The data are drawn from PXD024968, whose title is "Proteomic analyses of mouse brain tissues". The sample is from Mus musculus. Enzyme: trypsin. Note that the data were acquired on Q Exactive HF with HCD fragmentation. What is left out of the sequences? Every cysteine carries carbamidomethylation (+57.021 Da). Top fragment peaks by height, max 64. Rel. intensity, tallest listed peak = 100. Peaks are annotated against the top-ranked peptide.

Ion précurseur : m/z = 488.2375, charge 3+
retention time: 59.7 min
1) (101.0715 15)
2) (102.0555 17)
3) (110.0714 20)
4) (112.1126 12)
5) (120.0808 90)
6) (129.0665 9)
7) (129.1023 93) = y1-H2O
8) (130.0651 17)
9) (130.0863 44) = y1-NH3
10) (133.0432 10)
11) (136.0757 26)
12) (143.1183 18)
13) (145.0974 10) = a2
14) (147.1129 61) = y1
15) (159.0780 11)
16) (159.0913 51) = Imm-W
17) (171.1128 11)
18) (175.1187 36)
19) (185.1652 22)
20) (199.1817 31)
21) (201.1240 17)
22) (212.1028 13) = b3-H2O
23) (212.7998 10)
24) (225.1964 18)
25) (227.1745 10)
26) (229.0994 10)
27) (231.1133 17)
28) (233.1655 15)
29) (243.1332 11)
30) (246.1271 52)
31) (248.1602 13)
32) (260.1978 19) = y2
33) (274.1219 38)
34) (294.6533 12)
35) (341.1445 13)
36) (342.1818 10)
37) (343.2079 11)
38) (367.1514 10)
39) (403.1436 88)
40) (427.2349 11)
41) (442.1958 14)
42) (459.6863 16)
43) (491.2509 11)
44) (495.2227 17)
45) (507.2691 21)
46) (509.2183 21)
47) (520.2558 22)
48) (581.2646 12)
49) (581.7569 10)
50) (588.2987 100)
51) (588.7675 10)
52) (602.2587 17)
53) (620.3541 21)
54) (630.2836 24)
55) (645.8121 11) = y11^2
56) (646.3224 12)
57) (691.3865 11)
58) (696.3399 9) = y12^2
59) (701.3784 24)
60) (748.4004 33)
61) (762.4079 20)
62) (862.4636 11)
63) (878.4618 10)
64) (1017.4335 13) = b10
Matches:
#1 ATGNPNPDIVWLK plus a calcium ion in place of two protons (+37.947 Da), site not determined	low, 40%
Neutral mass: 1461.691 Da